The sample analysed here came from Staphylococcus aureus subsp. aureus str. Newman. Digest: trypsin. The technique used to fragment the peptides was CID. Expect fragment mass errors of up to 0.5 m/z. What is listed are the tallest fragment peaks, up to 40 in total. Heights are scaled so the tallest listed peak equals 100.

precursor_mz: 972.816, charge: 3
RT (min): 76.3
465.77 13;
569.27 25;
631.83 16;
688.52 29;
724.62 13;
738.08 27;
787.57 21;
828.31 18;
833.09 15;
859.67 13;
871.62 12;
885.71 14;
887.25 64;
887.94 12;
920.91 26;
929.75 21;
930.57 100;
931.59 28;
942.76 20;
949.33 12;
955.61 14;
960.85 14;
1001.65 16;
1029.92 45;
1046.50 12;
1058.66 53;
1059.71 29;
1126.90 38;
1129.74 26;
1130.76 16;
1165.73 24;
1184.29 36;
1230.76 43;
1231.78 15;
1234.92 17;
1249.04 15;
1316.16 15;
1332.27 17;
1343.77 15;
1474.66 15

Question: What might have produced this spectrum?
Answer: AGEYEDC(cam)K(+8)DADLVVITAGAPQK(+8)PGETR(+10)
P(correct): 99%

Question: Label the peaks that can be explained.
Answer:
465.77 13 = y8^2+;
569.27 25 = y5;
631.83 16 = b11^2+;
688.52 29 = b12^2+ or y6-NH3;
724.62 13 = n/a;
738.08 27 = b13^2+;
787.57 21 = b14^2+;
828.31 18 = y16^2+;
833.09 15 = y23^3+;
859.67 13 = n/a;
871.62 12 = n/a;
885.71 14 = y17^2+ or b16-H2O^2+;
887.25 64 = y24^3+;
887.94 12 = n/a;
920.91 26 = y18^2+ or b17-H2O^2+;
929.75 21 = n/a;
930.57 100 = y8;
931.59 28 = y8 isotope;
942.76 20 = n/a;
949.33 12 = y26^3+ or b18-H2O^2+;
955.61 14 = n/a;
960.85 14 = n/a;
1001.65 16 = y9;
1029.92 45 = n/a;
1046.50 12 = y20^2+;
1058.66 53 = y10;
1059.71 29 = y10 isotope;
1126.90 38 = y21^2+;
1129.74 26 = y11;
1130.76 16 = y11 isotope;
1165.73 24 = b22-H2O^2+;
1184.29 36 = y22^2+;
1230.76 43 = y12;
1231.78 15 = y12 isotope;
1234.92 17 = n/a;
1249.04 15 = y23^2+;
1316.16 15 = b25^2+;
1332.27 17 = n/a;
1343.77 15 = y13;
1474.66 15 = b13

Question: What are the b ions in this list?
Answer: b11, b13, b14 and b25.